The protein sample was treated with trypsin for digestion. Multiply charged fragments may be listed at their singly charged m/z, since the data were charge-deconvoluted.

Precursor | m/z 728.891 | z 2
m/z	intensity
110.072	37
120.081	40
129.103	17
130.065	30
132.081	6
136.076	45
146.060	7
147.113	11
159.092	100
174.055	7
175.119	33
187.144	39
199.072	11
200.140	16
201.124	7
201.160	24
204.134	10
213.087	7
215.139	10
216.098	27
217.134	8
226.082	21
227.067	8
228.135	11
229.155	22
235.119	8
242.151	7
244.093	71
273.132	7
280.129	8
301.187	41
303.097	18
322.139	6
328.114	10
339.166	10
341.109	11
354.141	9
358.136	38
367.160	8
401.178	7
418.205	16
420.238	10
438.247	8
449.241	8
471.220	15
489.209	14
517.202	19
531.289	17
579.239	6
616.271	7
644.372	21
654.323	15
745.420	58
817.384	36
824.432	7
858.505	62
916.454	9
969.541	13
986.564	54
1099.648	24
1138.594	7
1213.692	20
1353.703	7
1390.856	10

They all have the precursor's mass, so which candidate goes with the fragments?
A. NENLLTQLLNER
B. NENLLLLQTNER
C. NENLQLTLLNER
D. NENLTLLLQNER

C fits best. Matches (b and y ions) = 10 for A, 8 for B, 12 for C and 8 for D.

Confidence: high, 99%
What each peak is: y1 at 175.119; int(LT-CO) at 187.144; int(NL-CO) at 200.140; int(LT) at 215.139; a2 at 216.098; b2-H2O at 226.082; b2-NH3 at 227.067; int(NL) at 228.135; int(LQ) at 242.151; b2 at 244.093; b3-NH3 at 341.109; b3 at 358.136; y3-NH3 at 401.178; y3 at 418.205; b4 at 471.220; y4 at 531.289; y5 at 644.372; y6 at 745.420; y7 at 858.505; y8-NH3 at 969.541; y8 at 986.564; y9 at 1099.648; y10 at 1213.692